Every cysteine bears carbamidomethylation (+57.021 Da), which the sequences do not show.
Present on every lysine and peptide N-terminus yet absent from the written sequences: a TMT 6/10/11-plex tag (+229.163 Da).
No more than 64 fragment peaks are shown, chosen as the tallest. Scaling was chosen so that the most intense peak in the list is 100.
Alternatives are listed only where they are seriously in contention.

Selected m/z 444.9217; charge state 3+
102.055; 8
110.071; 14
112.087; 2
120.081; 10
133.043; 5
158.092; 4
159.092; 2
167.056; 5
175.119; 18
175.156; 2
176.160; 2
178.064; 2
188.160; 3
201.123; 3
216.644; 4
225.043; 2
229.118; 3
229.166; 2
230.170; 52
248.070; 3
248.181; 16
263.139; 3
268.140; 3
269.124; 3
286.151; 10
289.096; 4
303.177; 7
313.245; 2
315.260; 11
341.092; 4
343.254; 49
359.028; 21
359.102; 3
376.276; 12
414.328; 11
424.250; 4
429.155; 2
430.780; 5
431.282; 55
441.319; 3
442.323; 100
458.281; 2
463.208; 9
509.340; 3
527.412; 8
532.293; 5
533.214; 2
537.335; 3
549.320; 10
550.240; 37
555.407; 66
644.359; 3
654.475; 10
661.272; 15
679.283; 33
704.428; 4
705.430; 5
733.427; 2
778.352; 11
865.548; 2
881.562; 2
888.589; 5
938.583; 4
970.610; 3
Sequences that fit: {"LVIVESCQR": 0.99}
Elemental formula: C54[13C]4H102N15[15N]O17S
Calculated mass: 1331.7434 Da
Explained intensity: 67%
Bonds covered: 8 of 8
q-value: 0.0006
Neutral mass: 1331.743 Da
Peak annotations: immonium E = 102.055, immonium R-NH3 = 112.087, immonium C(cam) = 133.043, y1-NH3 = 158.092, y1 = 175.119, internal VE-CO = 201.123, internal VE = 229.118, tag ion = 230.170, internal SC = 248.070, y2-NH3 = 286.151, internal CQ = 289.096, y2 = 303.177, a1 = 315.260, b1 = 343.254, a2 = 414.328, b2 = 442.323, y3 = 463.208, a3 = 527.412, y4-NH3 = 533.214, y4 = 550.240, b3 = 555.407, b4 = 654.475, y5-H2O = 661.272, y5 = 679.283, y6 = 778.352

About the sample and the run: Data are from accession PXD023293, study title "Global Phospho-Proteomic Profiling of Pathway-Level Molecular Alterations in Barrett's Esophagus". The sample derives from Homo sapiens. Sample conditions: material: esophageal biopsy; multiplexed: Barrett's esophagus, paired adjacent normal and non-Barrett's control biopsies. Protease used: trypsin. Mass spectrometer used: Q Exactive HF-X. Fragment m/z values are singly charged equivalents where a charge could be assigned, and as recorded otherwise.